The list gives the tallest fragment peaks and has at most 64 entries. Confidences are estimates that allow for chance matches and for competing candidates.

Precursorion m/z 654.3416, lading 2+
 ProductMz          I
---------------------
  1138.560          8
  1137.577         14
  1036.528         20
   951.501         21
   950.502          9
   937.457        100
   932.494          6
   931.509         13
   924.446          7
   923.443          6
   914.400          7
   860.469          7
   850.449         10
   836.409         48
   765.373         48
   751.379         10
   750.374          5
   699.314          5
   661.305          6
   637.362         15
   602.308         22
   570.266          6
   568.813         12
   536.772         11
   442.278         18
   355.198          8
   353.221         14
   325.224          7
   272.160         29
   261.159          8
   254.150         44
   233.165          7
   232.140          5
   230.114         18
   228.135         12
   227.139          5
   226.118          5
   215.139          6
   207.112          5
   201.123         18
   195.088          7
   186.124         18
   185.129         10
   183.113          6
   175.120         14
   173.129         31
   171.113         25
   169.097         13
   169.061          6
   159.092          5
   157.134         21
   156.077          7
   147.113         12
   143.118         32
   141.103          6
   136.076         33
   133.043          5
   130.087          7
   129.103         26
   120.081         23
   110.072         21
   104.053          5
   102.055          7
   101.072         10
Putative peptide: GITVTAYC(+57.02)PLGR
Estimated confidence: 99%
Mods: carbamidomethylation on C8; Formula: C57H94N16O17S; Explained intensity: 54%; Order not shown by the fragments: G1-I2, P9-L10
Assignments: 133.043 [imm. C(cam)], 136.076 [imm. Y], 143.118 [a2], 171.113 [b2], 173.129 [internal TV-CO], 175.120 [y1], 183.113 [internal TV-H2O], 201.123 [internal TV], 215.139 [internal IT], 232.140 [y2], 254.150 [b3-H2O], 272.160 [b3], 353.221 [b4-H2O], 442.278 [y4], 602.308 [y5], 765.373 [y6], 836.409 [y7], 937.457 [y8], 1036.528 [y9], 1137.577 [y10]

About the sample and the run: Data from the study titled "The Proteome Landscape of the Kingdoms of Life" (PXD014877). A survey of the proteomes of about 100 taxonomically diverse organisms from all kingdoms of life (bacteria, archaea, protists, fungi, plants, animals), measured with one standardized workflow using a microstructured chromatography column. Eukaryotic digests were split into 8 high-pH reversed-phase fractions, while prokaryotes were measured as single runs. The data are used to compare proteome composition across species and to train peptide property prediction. The sample: organism: Gallus gallus; fraction: high-pH fraction 7. Proteins were proteolysed with trypsin. Tandem mass spectra were obtained on Q Exactive by means of HCD fragmentation.